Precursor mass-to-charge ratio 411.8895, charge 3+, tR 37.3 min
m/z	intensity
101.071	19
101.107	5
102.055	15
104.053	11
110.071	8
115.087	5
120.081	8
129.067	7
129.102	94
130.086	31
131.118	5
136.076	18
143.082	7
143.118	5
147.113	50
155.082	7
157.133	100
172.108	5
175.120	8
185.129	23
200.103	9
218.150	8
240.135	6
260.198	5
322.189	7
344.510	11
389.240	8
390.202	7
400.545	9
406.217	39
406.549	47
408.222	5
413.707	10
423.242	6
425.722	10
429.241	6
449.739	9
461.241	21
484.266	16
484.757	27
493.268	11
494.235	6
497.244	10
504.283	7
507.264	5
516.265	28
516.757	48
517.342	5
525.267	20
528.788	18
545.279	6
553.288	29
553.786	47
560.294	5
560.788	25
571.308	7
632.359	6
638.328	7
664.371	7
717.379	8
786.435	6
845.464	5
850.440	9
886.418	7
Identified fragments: 147.113 -> y1 +K | 389.240 -> y3 +IE | 517.342 -> y4 +K | 632.359 -> y5 +D | 390.202 -> y6^2 +M(+15.99) | 850.440 -> y7 +A | 425.722 -> y7^2 | 461.241 -> y8^2 +A | 525.267 -> y9^2 +Q | 185.129 -> b2 +AL | 129.102 -> y1-H2O | 130.086 -> y1-NH3 | 786.435 -> y7-CH4SO | 429.241 -> y8-CH4SO^2 | 493.268 -> y9-CH4SO^2 | 516.265 -> y9-H2O^2 | 516.757 -> y9-NH3^2 | 157.133 -> a2 | 406.217 -> p-NH3^3 | 115.087 -> int. AA-CO | 143.082 -> int. AA | 172.108 -> int. QA-CO | 200.103 -> int. QA | 101.071 -> Q immonium | 101.107 -> K immonium | 102.055 -> E immonium | 104.053 -> M immonium | 406.549 -> p-NH3^3+i
Putative peptide: ALQAAM(+15.99)DKIEK, 98%
Monoisotopic mass: 1232.6435 Da
Mass error: +2.6 ppm
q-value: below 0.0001
Species: Bacteroides intestinalis
Residues whose order the peaks leave open: A1-L2, I9-E10

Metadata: Proteins were subjected to digestion with trypsin. For these measurements the instrument was Orbitrap Exploris 480 and fragmentation was done by HCD.